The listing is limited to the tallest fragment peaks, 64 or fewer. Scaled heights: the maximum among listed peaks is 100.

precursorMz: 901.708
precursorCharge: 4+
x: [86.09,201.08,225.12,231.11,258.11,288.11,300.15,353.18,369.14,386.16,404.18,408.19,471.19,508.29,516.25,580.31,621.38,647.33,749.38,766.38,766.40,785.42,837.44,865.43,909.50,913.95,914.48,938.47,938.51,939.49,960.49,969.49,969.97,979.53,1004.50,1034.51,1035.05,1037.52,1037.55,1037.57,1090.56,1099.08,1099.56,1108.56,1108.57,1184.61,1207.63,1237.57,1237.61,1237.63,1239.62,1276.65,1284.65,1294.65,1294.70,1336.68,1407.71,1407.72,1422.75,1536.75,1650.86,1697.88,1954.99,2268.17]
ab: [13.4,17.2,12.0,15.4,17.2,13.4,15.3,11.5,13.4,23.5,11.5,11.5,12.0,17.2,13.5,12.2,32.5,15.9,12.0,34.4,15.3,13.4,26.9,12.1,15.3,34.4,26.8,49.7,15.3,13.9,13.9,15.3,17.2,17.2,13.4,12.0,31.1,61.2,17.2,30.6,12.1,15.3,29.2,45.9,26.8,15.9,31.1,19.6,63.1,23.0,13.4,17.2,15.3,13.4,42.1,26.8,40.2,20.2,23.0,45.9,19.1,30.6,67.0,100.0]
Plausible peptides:
#1 KHEIISEAEAEVAEIQEQFQSGLVTAGERYNK, probability 99%
Formula: C156H247N43O55; Monoisotopic mass: 3602.7853 Da; Cleavages seen: 19 of 31; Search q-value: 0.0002; Observed mass: 3602.803 Da
Annotated peaks:
  580.31 y4
  766.38 y6
  938.47 y8
  1037.55 y9
  1207.63 y11
  1294.70 y12
  1422.75 y13
  1697.88 y15
  913.95 y16++
  1954.99 y17
  1034.51 y18++
  508.29 b4
  621.38 b5
  837.44 b7
  1037.52 b9
  1108.56 b10
  1237.61 b11
  1336.68 b12
  1407.71 b13
  1536.75 b14
  1276.65 y12-H2O
  969.49 y17-NH3++
  1239.62 y22-H2O++
  1090.56 b10-H2O
  258.11 int. QE

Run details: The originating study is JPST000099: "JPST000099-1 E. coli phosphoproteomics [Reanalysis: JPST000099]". The sample comes from Escherichia coli. Conditions of this sample: extract: phosphopeptide enrichment. The protein sample was treated with trypsin for digestion. The peptides were measured on TripleTOF 5600.